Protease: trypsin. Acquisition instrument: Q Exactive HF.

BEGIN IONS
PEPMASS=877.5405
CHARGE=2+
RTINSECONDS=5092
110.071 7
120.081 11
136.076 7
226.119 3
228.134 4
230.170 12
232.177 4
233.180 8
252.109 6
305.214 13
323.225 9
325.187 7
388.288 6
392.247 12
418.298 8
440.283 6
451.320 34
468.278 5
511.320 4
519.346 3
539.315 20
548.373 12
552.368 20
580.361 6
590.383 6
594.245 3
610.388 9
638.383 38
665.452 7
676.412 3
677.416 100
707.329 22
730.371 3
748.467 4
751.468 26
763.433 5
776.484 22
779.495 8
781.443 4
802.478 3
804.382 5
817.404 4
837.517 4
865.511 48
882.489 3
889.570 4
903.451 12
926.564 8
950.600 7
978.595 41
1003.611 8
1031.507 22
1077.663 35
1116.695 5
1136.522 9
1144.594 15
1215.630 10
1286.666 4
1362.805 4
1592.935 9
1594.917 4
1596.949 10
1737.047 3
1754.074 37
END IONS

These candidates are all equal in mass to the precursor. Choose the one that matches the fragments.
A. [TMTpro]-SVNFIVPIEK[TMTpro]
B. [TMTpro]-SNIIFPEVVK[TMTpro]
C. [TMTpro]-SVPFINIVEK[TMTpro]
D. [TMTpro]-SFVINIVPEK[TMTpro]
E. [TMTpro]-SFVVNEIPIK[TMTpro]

Option D: [TMTpro]-SFVINIVPEK[TMTpro].

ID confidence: 99%
Annotation: 451.320 (y1); 580.361 (y2); 677.416 (y3); 776.484 (y4); 889.570 (y5); 1003.611 (y6); 1116.695 (y7); 392.247 (b1); 539.315 (b2); 638.383 (b3); 751.468 (b4); 865.511 (b5); 978.595 (b6); 1077.663 (b7); 511.320 (a2); 610.388 (a3); 837.517 (a5); 950.600 (a6); 1754.074 (parent); 228.134 (IN internal); 440.283 (VINI internal); 120.081 (immonium F); 305.214 (intact tag)